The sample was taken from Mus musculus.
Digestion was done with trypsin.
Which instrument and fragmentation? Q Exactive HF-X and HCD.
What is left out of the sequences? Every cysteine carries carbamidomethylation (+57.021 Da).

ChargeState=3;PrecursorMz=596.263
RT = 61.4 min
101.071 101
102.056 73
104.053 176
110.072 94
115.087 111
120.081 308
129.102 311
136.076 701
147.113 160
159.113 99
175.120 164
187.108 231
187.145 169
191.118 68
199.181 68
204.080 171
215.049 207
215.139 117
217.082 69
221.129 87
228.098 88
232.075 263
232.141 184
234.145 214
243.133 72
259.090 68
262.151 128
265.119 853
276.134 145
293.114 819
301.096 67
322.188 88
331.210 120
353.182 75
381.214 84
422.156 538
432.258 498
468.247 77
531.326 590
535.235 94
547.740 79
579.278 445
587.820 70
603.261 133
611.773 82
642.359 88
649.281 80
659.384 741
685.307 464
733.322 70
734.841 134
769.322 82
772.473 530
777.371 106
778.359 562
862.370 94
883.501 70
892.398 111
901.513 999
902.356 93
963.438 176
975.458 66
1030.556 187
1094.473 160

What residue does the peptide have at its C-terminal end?
It is arginine (R).

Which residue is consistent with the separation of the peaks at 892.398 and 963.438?
The residue mass of alanine (A) is 71.037, which matches the gap of 71.040.

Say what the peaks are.
* 175.120 = y1
* 262.151 = y2
* 649.281 = y5
* 777.371 = y6
* 892.398 = y7
* 963.438 = y8
* 1094.473 = y9
* 547.740 = y9^2
* 611.773 = y10^2
* 685.307 = y11^2
* 734.841 = y12^2
* 778.359 = y13^2
* 232.075 = b2
* 603.261 = y10-NH3^2
* 301.096 = b3-H2O
* 204.080 = a2
* 101.071 = Imm-Q
* 102.056 = Imm-E
* 104.053 = Imm-M
* 120.081 = Imm-F

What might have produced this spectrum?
{"ACSVFQMADKEEESR": 0.99}

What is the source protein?
Antiviral innate immune response receptor RIG-I (Rigi, Q6Q899), residues 520 to 534.

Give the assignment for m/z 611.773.
m/z 611.773: y10^2, the last 10 residues (QMADKEEESR), charge 2+.

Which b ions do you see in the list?
b2.

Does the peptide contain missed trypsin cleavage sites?
The sequence shows 1: after K10.